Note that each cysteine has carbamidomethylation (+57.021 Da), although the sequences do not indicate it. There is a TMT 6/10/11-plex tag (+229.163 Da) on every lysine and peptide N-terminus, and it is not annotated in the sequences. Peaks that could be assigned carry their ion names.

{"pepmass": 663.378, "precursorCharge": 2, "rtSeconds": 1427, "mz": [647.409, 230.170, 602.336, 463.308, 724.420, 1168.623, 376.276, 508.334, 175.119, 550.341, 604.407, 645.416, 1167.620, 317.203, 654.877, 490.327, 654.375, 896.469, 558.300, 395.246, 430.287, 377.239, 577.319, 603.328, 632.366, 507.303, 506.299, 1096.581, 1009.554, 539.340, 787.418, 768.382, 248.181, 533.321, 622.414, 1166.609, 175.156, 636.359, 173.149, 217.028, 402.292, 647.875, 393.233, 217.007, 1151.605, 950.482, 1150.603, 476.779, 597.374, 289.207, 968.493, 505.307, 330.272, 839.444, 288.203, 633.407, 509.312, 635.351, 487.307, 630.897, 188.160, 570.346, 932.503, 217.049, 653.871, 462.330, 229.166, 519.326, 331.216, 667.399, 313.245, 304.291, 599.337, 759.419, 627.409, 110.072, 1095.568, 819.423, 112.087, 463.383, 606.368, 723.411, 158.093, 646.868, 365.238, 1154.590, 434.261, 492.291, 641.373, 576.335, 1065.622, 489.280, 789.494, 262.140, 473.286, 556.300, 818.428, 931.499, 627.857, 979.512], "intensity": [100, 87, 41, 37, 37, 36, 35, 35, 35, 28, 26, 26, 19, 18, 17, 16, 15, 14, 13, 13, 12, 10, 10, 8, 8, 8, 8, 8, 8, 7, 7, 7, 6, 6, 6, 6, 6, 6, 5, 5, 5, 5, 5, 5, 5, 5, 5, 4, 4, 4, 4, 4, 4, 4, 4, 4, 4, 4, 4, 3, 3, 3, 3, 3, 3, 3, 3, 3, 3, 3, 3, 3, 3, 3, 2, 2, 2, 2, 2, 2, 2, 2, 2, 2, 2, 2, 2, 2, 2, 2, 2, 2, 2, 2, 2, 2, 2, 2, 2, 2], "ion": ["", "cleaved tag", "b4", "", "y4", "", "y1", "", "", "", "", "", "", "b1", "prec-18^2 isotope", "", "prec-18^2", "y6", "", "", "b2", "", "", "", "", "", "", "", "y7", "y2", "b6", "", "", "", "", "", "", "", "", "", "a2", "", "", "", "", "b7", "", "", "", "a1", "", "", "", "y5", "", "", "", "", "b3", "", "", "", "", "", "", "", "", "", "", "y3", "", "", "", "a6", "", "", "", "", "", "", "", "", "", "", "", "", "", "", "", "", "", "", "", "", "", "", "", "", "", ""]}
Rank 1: SIGDGQYK (high, 99%)
Formula: C53[13C]8H98N12[15N]2O18; Calculated monoisotopic mass: 1324.7393 Da; Explained intensity: 33%; Protein: Integrin-linked kinase-associated serine/threonine phosphatase 2C (Ilkap, Q9Z1Z6); Taxon: Rattus norvegicus; Residues the ladder does not order: none

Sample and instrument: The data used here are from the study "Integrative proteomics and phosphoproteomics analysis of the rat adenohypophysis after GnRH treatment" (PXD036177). The sample analysed here came from Rattus norvegicus. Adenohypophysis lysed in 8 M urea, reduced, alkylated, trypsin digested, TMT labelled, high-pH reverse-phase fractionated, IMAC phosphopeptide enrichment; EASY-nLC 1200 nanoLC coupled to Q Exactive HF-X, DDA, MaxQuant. Recorded for this sample: material: adenohypophysis; multiplexed conditions: negative control and GnRH (gonadorelin) treated. Proteolysis was carried out with trypsin. Method used for fragmentation: HCD.